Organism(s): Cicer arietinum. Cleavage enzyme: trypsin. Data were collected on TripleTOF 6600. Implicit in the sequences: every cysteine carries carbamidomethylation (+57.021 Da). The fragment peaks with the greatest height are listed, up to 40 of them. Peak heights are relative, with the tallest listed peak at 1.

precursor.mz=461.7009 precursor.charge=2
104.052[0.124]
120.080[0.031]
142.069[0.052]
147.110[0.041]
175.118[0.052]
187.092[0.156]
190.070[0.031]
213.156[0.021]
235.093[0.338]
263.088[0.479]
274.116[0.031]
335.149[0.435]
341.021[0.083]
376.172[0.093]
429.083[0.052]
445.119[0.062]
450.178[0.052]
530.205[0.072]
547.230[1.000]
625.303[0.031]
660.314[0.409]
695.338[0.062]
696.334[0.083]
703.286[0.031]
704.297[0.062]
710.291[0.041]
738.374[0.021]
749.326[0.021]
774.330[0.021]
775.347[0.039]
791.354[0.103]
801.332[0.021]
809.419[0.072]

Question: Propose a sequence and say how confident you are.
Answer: MMIPDCR 0.99

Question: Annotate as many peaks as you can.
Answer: [(175.118, "y1"), (335.149, "y2"), (450.178, "y3"), (547.230, "y4"), (274.116, "y4++"), (660.314, "y5"), (791.354, "y6"), (263.088, "b2"), (376.172, "b3"), (530.205, "y4-NH3"), (774.330, "y6-NH3"), (235.093, "a2"), (104.052, "immonium M")]